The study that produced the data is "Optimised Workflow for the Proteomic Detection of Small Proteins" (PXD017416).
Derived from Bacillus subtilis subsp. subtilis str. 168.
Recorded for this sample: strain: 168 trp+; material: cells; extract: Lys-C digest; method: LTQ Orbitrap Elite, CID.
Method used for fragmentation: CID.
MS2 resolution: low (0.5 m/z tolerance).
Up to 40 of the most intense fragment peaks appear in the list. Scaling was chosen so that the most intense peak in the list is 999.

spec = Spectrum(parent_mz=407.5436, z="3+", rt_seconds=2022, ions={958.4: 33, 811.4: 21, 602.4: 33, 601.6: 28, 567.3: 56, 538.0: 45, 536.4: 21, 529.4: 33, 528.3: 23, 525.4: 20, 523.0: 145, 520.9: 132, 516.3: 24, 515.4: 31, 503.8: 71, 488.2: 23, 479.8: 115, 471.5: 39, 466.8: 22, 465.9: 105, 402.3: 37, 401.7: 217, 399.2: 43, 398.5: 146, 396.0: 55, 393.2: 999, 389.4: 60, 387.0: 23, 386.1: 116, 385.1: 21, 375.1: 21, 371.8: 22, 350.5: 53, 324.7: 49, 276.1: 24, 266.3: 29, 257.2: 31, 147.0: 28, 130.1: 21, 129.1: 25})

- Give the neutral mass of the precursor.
  A neutral mass of 1219.609 Da follows from (m/z − 1.00728) × 3.

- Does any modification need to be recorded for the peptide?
  Yes. To be listed: carbamylation on the N-terminus.

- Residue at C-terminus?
  Lysine, written K.

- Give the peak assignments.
  147.0 = y1+, 393.2 = y3+, 471.5 = y7++, 520.9 = y8++, 488.2 = b7++, 538.0 = b8++, 129.1 = y1-H2O+, 811.4 = b6-NH3+, 958.4 = b7-NH3+, 401.7 = precursor-H2O+++

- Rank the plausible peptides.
  [Carbamyl]-HVNRDYFVK
Match confidence: highly likely, 90%

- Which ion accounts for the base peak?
  m/z 393.2 is assigned as y3+, that is, the last 3 residues (FVK), charge 1+.

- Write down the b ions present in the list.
  b7 and b8.

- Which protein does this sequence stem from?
  NADPH-dependent 7-cyano-7-deazaguanine reductase (queF, O31678), residues 38 to 46.

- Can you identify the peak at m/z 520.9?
  Ion: y8++. m/z: 520.9. Corresponds to the last 8 residues (VNRDYFVK), charge 2+.